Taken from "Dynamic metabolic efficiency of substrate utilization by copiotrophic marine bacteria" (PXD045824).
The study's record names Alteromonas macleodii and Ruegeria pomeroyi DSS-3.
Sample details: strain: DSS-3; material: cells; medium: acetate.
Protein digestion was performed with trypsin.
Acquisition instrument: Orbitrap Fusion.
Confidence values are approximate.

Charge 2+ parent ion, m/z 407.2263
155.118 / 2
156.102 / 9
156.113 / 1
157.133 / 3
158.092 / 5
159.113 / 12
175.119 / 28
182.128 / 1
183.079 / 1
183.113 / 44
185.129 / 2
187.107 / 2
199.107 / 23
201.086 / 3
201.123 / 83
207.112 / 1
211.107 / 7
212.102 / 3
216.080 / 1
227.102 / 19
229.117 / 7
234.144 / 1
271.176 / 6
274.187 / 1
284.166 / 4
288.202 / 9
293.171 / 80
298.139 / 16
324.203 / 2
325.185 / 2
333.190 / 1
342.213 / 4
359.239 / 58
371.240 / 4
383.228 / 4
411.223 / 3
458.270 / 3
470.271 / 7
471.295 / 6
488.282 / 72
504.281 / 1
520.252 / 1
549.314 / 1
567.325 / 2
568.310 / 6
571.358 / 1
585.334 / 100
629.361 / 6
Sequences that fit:
1) EVPEAIR	0.99
PTMs: none
Molecular formula: C35H60N10O12
Calculated monoisotopic mass: 812.4392 Da
Mass error: -1.4 ppm
Protein's organism: Ruegeria pomeroyi
Precursor neutral mass: 812.438 Da
Residues the ladder does not order: E1-V2
Fragment matches:
585.334	y5
201.123	a2
293.171	y5^2
488.282	y4
359.239	y3
175.119	y1
199.107	int. PE-28
227.102	int. PE
298.139	int. PEA
288.202	y2
470.271	y4-18
211.107	b2-18
229.117	b2
568.310	y5-17
271.176	y2-17
158.092	y1-17
342.213	y3-17
284.166	y5-18^2
157.133	int. AI-28
411.223	int. PEAI
201.086	int. EA
185.129	int. AI
567.325	y5-18